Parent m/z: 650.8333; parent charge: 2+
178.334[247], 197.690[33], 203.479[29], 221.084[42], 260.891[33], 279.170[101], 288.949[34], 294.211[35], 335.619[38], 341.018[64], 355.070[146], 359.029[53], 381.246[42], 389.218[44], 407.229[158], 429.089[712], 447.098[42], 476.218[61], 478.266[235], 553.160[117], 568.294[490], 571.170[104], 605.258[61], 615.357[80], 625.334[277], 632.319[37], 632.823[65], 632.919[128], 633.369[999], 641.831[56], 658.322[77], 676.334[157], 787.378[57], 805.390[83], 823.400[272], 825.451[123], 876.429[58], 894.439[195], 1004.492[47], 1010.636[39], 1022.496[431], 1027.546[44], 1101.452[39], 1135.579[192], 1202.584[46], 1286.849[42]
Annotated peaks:
279.170 y2
407.229 y3
478.266 y4
625.334 y5
825.451 y7
1027.546 y9
476.218 b5
676.334 b7
823.400 b8
894.439 b9
1022.496 b10
1135.579 b11
389.218 y3-H2O
658.322 b7-H2O
805.390 b8-H2O
876.429 b9-H2O
1004.492 b10-H2O
641.831 precursor-H2O++
Proposed sequence: MAATTSLFAQLF (high, 99%)
Mods: none; Molecular formula: C60H93N13O17S; Calculated monoisotopic mass: 1299.6533 Da; Mass error: -1.0 ppm; Bond coverage: 7 of 11; Measured neutral mass: 1299.652 Da; Cleavage: one end was not made by the enzyme

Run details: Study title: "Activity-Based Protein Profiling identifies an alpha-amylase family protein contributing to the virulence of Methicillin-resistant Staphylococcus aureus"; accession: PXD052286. Organism: Staphylococcus aureus. Conditions of this sample: strain: USA300 JE2; material: cells; medium: tryptic soy agar with 100 mM MgCl2; time: 24 h growth; extract: streptavidin enrichment of probe-labelled proteins. Proteins were cut into peptides with trypsin. Data were collected with CID fragmentation on LTQ Orbitrap.